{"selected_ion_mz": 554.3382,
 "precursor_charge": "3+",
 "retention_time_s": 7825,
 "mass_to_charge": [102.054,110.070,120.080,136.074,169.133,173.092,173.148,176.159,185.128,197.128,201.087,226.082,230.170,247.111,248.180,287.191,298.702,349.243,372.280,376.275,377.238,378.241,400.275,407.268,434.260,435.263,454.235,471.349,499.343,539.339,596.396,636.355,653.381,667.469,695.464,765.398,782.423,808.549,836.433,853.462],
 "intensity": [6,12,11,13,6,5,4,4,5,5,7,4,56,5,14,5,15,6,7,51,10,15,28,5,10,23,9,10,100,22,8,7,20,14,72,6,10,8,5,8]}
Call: [TMT6plex]-GLVPVLAENYK[TMT6plex]
Reliability: near certain, 99%
Next best: none in contention
Modifications: a TMT 6/10/11-plex tag on the N-terminus and a TMT 6/10/11-plex tag on K11 | Elemental formula: C72[13C]8H131N15[15N]2O20 | Calculated monoisotopic mass: 1659.9965 Da | Precursor error: -2.3 ppm | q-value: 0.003 | Neutral mass: 1659.993 Da | Peptide ends: one end was not made by the enzyme
Interpreted peaks: {"imm(E)": 102.054, "imm(Y)": 136.074, "int. VP-CO": 169.133, "int. AE-CO": 173.092, "int. LA": 185.128, "int. VP": 197.128, "int. AE": 201.087, "tag ion": 230.170, "b1": 287.191, "a2": 372.280, "y1": 376.275, "b2": 400.275, "a3": 471.349, "b3": 499.343, "y2": 539.339, "b4": 596.396, "y3-NH3": 636.355, "y3": 653.381, "a5": 667.469, "b5": 695.464, "y4-NH3": 765.398, "y4": 782.423, "b6": 808.549, "y5-NH3": 836.433, "y5": 853.462}

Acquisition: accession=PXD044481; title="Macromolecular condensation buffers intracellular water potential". Species sampled: Mus musculus. Recorded for this sample: material: primary lung fibroblasts; tmt channels: control, hypoosmotic, hyperosmotic, low temperature, high temperature (duplicates) mixed in one run. The proteins were cleaved with trypsin. Fragment spectra were generated by HCD and measured on Q Exactive.